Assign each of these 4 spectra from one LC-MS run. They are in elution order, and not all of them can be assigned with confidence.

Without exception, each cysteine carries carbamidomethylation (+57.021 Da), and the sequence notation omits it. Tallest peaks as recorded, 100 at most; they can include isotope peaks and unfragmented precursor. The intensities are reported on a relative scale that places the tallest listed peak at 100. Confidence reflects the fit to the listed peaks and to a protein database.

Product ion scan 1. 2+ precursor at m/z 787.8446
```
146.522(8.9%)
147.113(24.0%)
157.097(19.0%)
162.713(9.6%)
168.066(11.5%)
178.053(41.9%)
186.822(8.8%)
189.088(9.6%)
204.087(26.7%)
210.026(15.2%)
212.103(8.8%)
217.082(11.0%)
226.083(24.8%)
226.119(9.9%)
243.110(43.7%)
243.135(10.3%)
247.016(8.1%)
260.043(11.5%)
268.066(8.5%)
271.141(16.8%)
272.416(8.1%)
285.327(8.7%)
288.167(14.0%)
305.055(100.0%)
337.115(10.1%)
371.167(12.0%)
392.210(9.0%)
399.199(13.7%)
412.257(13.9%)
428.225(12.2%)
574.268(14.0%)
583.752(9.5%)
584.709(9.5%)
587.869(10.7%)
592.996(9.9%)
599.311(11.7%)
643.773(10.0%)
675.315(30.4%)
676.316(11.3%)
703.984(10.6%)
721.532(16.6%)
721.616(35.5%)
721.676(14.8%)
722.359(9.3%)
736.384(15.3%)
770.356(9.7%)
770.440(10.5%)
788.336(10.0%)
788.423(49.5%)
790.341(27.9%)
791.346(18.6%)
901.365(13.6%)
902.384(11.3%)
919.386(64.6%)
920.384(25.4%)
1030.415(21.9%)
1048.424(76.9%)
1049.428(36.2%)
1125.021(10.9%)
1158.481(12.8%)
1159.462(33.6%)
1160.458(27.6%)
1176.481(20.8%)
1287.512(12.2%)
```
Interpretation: GVNQQEEDTN[Ammonia-loss]GCLK
Conf.: more likely than not, 70%
Peak annotations:
y1	147.113
y5	574.268
y6	675.315
y7	790.341
y8	919.386
y9	1048.424
y10	1176.481
b2	157.097
b3	271.141
b4	399.199
y8-H2O	901.365
y9-H2O	1030.415
y10-H2O	1158.481
y10-NH3	1159.462
y11-NH3	1287.512
y11-H2O 2+	643.773
int. NQQ	371.167
y6 isotope	676.316
y7 isotope	791.346
y8 isotope	920.384
y9 isotope	1049.428
y10-NH3 isotope	1160.458

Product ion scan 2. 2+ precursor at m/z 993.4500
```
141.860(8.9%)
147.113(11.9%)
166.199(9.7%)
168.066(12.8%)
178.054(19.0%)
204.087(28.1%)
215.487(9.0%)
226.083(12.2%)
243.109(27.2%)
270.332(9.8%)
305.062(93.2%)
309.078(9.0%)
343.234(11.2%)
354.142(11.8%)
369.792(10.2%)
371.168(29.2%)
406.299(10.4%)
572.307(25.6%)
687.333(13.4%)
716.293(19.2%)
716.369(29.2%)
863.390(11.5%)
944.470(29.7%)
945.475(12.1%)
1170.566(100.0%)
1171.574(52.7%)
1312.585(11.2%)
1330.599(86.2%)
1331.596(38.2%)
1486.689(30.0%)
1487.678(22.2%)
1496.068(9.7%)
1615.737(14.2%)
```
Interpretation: NQQEGVCPEGSIDNS[Formyl]PVK
Conf.: highly likely, 85%
Peak annotations:
y1	147.113
y3	343.234
y5	572.307
y6	687.333
y9	944.470
y11	1170.566
y12	1330.599
y14	1486.689
y15	1615.737
b2	243.109
b3	371.168
y12-H2O	1312.585
y16-H2O 2+	863.390
b2-NH3	226.083
b3-NH3	354.142
y9 isotope	945.475
y11 isotope	1171.574
y12 isotope	1331.596

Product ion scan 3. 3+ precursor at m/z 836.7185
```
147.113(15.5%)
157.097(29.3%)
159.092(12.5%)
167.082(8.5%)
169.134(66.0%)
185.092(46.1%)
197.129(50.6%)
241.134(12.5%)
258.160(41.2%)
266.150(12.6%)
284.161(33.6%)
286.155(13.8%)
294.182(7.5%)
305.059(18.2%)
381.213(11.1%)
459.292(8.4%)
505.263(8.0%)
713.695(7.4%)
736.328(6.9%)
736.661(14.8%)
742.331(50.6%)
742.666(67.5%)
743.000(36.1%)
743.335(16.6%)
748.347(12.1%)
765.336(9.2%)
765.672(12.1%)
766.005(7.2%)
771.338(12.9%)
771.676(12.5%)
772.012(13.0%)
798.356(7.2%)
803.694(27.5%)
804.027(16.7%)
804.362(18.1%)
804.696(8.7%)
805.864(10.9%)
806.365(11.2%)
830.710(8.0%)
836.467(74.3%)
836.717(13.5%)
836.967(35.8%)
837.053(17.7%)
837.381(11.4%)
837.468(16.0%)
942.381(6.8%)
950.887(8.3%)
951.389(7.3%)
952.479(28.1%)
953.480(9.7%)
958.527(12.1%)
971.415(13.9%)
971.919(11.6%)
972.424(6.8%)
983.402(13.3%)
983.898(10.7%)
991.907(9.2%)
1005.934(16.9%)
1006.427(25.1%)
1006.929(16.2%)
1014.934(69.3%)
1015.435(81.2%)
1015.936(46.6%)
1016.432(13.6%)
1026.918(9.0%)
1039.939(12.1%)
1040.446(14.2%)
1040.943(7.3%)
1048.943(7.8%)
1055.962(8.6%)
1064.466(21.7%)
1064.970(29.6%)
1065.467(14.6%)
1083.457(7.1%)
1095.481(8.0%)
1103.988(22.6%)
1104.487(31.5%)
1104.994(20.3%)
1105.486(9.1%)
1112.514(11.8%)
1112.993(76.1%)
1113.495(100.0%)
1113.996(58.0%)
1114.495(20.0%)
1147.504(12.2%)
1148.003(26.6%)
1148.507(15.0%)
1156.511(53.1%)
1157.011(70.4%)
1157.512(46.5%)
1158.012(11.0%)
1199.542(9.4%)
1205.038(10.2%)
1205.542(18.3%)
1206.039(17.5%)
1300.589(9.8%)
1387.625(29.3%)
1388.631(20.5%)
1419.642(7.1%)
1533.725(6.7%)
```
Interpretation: VPSPVSSEDDLQEEEQLEQAIK plus a calcium ion in place of two protons (+37.947 Da), site not determined
Conf.: highly likely, 90%
Peak annotations:
y1	147.113
y4	459.292
y8	958.527
y13 2+	805.864
y16 2+	971.415
y17 2+	1014.934
y18 2+	1064.466
y19 2+	1112.993
y19 3+	742.331
y20 2+	1156.511
y20 3+	771.338
y21 2+	1205.038
y21 3+	803.694
b2	197.129
b3	284.161
b4	381.213
y5-NH3 2+	286.155
y17-H2O 2+	1005.934
y17-NH3 2+	1006.427
y18-NH3 2+	1055.962
y19-H2O 2+	1103.988
y20-H2O 2+	1147.504
y20-NH3 2+	1148.003
b3-H2O	266.150
a2	169.134
parent-H2O 3+	830.710
parent 3+	836.717
int. PS-CO	157.097
int. PS-H2O	167.082
int. PS	185.092
y19 3+ isotope	742.666
y19 3+ 2nd isotope	743.000
y19 3+ 3rd isotope	743.335
y20 3+ isotope	771.676
y20 3+ 2nd isotope	772.012
y21 3+ isotope	804.027
y21 3+ 2nd isotope	804.362
y21 3+ 3rd isotope	804.696
y13 2+ isotope	806.365
parent 3+ isotope	837.053
parent 3+ 2nd isotope	837.381
y16 2+ isotope	971.919
y16 2+ 2nd isotope	972.424
y17-NH3 2+ isotope	1006.929
y17 2+ isotope	1015.435
y17 2+ 2nd isotope	1015.936
y17 2+ 3rd isotope	1016.432
y18 2+ isotope	1064.970
y18 2+ 2nd isotope	1065.467
y19-H2O 2+ isotope	1104.487
y19-H2O 2+ 2nd isotope	1104.994
y19-H2O 2+ 3rd isotope	1105.486
y19 2+ isotope	1113.495
y19 2+ 2nd isotope	1113.996
y19 2+ 3rd isotope	1114.495
y20-NH3 2+ isotope	1148.507
y20 2+ isotope	1157.011
y20 2+ 2nd isotope	1157.512
y20 2+ 3rd isotope	1158.012
y21 2+ isotope	1205.542
y21 2+ 2nd isotope	1206.039

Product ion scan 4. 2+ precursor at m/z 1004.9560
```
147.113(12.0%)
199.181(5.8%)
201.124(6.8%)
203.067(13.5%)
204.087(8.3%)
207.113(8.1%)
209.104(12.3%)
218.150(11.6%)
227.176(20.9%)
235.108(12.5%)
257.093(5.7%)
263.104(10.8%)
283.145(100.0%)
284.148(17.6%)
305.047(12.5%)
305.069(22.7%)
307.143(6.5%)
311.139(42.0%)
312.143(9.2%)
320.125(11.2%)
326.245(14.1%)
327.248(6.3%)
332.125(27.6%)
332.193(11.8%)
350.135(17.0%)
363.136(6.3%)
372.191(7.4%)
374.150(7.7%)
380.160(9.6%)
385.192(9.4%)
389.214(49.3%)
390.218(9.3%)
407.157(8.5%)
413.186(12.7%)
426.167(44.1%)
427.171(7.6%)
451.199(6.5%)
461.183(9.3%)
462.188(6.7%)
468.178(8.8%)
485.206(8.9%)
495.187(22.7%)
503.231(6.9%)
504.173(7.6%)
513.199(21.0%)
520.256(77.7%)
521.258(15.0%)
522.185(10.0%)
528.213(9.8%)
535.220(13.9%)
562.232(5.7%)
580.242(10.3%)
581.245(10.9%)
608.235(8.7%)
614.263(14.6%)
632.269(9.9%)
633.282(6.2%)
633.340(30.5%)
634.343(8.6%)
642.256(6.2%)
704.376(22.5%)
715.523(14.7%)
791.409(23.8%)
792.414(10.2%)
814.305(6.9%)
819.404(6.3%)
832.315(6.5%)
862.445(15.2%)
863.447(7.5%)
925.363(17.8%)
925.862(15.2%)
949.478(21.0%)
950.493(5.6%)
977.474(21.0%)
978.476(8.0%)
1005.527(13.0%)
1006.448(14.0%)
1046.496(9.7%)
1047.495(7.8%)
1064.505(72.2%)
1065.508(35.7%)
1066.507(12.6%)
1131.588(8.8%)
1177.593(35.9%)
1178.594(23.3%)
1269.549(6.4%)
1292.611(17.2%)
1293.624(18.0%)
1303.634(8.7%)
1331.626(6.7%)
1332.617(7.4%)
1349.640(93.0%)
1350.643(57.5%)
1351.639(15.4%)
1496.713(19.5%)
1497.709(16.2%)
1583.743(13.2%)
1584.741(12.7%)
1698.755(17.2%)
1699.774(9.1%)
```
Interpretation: YFDSFGDLS[Formyl]SASAIMGNAK
Conf.: about even, 45%
Also possible: YFDSFGDLSS[Formyl]ASAIMGNAK (about even, 45%)
The fragments leave the site open.
Peak annotations (top candidate):
y1	147.113
y2	218.150
y3	332.193
y4	389.214
y5	520.256
y6	633.340
y7	704.376
y8	791.409
y9	862.445
y10	949.478
y11	1064.505
y12	1177.593
y13	1292.611
y14	1349.640
y15	1496.713
y16	1583.743
y17	1698.755
b2	311.139
b3	426.167
b4	513.199
b7	832.315
y2-NH3	201.124
y4-NH3	372.191
y5-NH3	503.231
y11-H2O	1046.496
y14-H2O	1331.626
y14-NH3	1332.617
b4-H2O	495.187
b5-H2O	642.256
b7-H2O	814.305
a2	283.145
a4	485.206
int. DS	203.067
int. SF-CO	207.113
int. SF	235.108
int. FD	263.104
int. FGD	320.125
int. FDS-H2O	332.125
int. FDS	350.135
int. MGNA	374.150
int. DSFG	407.157
a2 isotope	284.148
b2 isotope	312.143
y4 isotope	390.218
b3 isotope	427.171
y5 isotope	521.258
y6 isotope	634.343
y8 isotope	792.414
y9 isotope	863.447
y11-H2O isotope	1047.495
y11 isotope	1065.508
y11 2nd isotope	1066.507
y12 isotope	1178.594
y13 isotope	1293.624
y14 isotope	1350.643
y14 2nd isotope	1351.639
y15 isotope	1497.709
y16 isotope	1584.741

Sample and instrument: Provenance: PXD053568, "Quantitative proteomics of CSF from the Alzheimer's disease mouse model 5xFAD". Source species: Mus musculus. The study tests how amyloid pathology in the 5xFAD Alzheimer's disease mouse model changes the cerebrospinal fluid proteome, using an improved CSF collection method. CSF from 7-month-old 5xFAD mice and wild-type littermates (n = 5 each) was analysed by label-free LC-MS/MS with both data-dependent and data-independent acquisition. Experimental condition: material: cerebrospinal fluid. Proteolysis was carried out with trypsin. Tandem mass spectra were obtained on Q Exactive HF by means of HCD fragmentation.